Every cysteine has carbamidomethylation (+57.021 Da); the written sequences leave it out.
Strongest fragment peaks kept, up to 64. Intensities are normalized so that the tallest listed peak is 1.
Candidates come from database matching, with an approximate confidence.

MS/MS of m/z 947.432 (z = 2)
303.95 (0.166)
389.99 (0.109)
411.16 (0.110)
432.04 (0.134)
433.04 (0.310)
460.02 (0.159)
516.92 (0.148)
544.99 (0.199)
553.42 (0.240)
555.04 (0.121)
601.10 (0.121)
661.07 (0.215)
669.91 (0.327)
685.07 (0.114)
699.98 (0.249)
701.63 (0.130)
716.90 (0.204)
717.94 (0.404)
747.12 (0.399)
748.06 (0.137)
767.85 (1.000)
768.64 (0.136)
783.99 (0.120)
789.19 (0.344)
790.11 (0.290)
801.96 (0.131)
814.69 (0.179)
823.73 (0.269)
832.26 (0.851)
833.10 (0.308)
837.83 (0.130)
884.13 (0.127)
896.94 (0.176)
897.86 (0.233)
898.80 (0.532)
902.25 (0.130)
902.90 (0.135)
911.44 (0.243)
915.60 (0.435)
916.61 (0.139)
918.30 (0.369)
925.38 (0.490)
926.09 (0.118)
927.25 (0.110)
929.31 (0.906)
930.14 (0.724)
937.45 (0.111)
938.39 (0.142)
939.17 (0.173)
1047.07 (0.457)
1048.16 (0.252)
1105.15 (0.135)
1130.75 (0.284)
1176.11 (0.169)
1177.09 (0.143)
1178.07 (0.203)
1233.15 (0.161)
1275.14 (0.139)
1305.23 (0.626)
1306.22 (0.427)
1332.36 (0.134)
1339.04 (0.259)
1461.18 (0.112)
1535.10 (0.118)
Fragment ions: 303.95 is y2, 433.04 is y3, 544.99 is y4-17, 661.07 is y5, 699.98 is b6-18, 717.94 is b6, 767.85 is y12^2+, 789.19 is y6, 832.26 is y13^2+, 896.94 is y14^2+, 918.30 is y7, 938.39 is precursor-18^2+, 1047.07 is y8, 1048.16 is y8 iso1, 1105.15 is b9, 1176.11 is y9, 1177.09 is y9 iso1, 1233.15 is b10, 1305.23 is y10, 1306.22 is y10 iso1, 1332.36 is b11
First choice: TEETKEEEEKVEEER
Certainty: almost certain
Modified residues: none
Intensity explained: 42%
Backbone bonds with an ion: 12 of 14

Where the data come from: The protein sample was treated with trypsin for digestion. The peptide ions were fragmented by CID. Expect fragment mass errors of up to 0.5 m/z.